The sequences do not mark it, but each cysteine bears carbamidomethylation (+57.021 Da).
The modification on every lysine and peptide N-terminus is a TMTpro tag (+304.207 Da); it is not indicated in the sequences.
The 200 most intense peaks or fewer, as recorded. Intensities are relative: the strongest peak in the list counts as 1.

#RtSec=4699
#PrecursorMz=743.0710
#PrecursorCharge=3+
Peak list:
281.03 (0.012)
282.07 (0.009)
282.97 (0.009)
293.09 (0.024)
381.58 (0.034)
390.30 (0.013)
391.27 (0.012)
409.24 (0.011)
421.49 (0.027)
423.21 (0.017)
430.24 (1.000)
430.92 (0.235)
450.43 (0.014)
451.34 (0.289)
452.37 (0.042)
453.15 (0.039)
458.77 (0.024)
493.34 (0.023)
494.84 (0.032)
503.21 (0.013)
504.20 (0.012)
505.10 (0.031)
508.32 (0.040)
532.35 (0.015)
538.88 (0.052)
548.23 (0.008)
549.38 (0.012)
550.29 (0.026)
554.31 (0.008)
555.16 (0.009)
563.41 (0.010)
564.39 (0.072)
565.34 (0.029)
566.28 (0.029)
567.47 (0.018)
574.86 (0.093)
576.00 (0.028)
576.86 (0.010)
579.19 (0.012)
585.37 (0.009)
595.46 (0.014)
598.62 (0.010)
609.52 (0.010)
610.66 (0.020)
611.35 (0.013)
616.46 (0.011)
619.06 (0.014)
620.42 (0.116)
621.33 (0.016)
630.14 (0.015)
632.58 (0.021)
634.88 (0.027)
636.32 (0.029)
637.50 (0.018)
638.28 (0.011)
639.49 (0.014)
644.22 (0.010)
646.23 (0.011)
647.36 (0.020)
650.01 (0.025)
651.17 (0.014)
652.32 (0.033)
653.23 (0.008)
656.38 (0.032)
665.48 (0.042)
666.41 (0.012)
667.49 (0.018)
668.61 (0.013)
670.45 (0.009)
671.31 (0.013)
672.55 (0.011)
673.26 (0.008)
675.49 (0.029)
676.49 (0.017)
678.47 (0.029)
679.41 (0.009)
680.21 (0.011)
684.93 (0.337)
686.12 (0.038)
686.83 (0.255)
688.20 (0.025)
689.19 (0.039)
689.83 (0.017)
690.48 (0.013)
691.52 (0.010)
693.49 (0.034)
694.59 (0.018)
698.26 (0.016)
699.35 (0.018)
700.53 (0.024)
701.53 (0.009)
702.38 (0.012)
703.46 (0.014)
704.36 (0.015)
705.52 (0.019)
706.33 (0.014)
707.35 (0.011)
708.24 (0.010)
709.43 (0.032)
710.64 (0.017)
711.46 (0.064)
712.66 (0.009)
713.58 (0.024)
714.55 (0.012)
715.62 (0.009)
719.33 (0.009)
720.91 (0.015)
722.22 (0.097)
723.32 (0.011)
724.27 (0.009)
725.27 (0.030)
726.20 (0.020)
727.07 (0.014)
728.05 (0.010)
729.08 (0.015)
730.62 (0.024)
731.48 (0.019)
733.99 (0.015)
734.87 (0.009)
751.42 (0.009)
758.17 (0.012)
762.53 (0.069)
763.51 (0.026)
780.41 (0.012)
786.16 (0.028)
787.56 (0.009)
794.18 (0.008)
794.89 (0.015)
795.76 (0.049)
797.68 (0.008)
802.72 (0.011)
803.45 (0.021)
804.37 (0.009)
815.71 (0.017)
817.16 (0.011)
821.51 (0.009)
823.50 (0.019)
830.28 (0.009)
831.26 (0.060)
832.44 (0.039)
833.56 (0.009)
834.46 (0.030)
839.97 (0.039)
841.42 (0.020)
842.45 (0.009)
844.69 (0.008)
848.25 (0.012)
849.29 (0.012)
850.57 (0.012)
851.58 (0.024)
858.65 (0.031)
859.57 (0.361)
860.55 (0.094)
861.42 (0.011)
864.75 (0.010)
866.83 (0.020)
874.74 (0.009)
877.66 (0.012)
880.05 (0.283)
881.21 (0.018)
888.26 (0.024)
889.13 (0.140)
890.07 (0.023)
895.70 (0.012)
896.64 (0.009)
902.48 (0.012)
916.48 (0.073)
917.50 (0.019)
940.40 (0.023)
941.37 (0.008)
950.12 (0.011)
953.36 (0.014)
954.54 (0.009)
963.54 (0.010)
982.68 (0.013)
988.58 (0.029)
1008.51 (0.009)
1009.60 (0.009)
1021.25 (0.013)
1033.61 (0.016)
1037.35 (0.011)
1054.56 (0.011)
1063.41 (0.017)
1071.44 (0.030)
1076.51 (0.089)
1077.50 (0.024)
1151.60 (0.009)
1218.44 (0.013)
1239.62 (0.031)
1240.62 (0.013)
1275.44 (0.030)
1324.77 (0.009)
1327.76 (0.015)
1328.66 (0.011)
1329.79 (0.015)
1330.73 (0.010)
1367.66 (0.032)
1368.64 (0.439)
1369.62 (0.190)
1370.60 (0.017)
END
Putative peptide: TSYFLCYEPPTIK (99%)
Backbone bonds with an ion: 10 of 12; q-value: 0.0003; Organism: Homo sapiens; Observed mass: 2226.191 Da; Residues the ladder does not order: T1-S2, Y3-F4
Ions assigned: 430.24 y5++; 451.34 y1+; 452.37 y1+ 13C; 493.34 b2+; 494.84 y6++; 538.88 b6++; 564.39 y2+; 565.34 y2+ 13C; 620.42 b7++; 665.48 y3+; 666.41 y3+ 13C; 684.93 b8++; 762.53 y4+; 763.51 y4+ 13C; 803.45 b4+; 804.37 b4+ 13C; 859.57 y5+; 860.55 y5+ 13C; 880.05 b12-H2O++; 889.13 b12++; 916.48 b5+; 917.50 b5+ 13C; 988.58 y6+; 1076.51 b6+; 1077.50 b6+ 13C; 1239.62 b7+; 1240.62 b7+ 13C; 1368.64 b8+; 1369.62 b8+ 13C

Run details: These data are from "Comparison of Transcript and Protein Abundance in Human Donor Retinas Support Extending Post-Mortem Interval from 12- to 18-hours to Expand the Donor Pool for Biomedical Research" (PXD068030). The analysed material came from Homo sapiens. Conditions of this sample: material: retina (macular punch inferior to fovea); mixed in multiplex: post-mortem interval 12 h and 18 h, 7 donors; fraction: high pH fraction 32% acetonitrile. Digestion protease: trypsin. The mass spectrometer used was Orbitrap Eclipse, with CID as the fragmentation method. Fragment m/z values are accurate only to about 0.5.